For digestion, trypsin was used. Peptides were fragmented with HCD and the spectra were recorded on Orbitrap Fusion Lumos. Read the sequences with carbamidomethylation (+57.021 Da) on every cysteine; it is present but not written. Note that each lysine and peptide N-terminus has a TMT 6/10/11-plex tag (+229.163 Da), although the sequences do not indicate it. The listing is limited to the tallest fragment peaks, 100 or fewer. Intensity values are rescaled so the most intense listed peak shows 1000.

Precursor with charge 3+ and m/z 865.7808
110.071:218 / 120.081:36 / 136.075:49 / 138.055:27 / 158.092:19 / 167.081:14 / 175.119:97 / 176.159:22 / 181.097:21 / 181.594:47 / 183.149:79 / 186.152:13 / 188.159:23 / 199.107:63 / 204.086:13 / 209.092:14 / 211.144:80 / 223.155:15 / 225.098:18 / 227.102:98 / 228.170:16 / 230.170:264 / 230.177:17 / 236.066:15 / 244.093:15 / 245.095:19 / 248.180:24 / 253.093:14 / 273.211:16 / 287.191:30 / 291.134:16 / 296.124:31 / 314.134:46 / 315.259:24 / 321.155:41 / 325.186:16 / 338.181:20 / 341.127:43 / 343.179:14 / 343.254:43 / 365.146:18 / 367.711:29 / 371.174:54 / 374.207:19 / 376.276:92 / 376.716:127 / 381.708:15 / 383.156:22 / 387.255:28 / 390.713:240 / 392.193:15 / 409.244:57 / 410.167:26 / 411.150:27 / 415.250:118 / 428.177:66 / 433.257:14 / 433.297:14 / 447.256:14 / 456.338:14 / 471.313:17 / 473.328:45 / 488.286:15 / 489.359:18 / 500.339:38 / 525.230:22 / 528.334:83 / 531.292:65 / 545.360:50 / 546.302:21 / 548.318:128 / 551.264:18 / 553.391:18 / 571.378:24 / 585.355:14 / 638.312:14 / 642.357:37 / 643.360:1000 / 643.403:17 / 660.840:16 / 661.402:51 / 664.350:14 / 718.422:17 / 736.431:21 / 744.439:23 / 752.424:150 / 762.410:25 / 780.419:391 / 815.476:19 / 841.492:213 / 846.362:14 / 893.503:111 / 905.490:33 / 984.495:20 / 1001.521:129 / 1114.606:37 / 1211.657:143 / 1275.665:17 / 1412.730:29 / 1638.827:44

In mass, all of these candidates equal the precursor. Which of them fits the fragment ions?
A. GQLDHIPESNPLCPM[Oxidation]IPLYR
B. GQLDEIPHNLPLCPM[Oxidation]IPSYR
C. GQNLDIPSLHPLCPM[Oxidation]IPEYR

GQLDHIPESNPLCPM[Oxidation]IPLYR, option A.

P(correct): 99%
Annotated peaks: 175.12 y1; 338.18 y2; 548.32 y4; 661.40 y5; 905.49 y7; 1275.67 y10; 287.19 b1; 415.25 b2; 528.33 b3; 643.36 b4; 780.42 b5; 390.71 b5++; 893.50 b6; 447.26 b6++; 660.84 b10++; 158.09 y1-NH3; 321.16 y2-NH3; 433.26 y3-H2O; 531.29 y4-NH3; 744.44 y6-CH4SO; 841.49 y7-CH4SO; 1001.52 y8-CH4SO; 1114.61 y9-CH4SO; 1211.66 y10-CH4SO; 1412.73 y12-CH4SO; 1638.83 y14-CH4SO; 762.41 b5-H2O; 381.71 b5-H2O++; 387.26 a2; 500.34 a3; 752.42 a5; 183.15 IP-CO internal; 199.11 PE-CO internal; 209.09 PE-H2O internal; 211.14 IP internal; 225.10 DH-CO internal; 227.10 PE internal; 245.10 PM[Oxidation] internal; 253.09 DH internal; 296.12 PES-H2O internal; 314.13 PES internal; 325.19 NPL internal; 371.17 PLC internal; 374.21 PLY internal; 428.18 PESN internal; 525.23 PESNP internal; 638.31 PESNPL internal; 110.07 immonium H; 136.08 immonium Y; 230.17 whole tag